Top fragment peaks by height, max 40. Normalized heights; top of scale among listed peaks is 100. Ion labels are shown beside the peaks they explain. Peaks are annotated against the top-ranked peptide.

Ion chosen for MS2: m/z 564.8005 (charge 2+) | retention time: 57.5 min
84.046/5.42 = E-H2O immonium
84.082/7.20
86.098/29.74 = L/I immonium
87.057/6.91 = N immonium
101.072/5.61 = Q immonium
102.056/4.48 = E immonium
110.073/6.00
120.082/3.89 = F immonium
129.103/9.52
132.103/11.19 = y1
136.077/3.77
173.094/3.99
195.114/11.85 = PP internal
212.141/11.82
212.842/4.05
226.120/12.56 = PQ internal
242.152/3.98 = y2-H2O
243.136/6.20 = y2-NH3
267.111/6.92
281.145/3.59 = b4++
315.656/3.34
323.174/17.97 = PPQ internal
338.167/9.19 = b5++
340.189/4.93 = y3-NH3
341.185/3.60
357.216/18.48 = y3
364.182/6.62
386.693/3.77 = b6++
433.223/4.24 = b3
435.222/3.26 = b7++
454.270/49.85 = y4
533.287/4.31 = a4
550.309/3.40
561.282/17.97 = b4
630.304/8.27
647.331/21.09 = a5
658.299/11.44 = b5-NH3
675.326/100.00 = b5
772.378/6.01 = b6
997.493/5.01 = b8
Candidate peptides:
1. REFQNPPQL 0.99
Theoretical neutral mass: 1127.5724 Da
Mass error: +12.5 ppm
Explained intensity: 83%
Bonds covered: 6 of 8
Taxon: Homo sapiens
Measured neutral mass: 1127.586 Da
Residues whose order the peaks leave open: R1-F3

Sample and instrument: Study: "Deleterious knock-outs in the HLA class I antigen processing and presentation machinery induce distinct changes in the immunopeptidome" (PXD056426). Material from Homo sapiens was analysed. The peptides under study were measured in the absence of a protease digestion step. The fragmentation method was HCD, and the measurements were made on Q Exactive HF.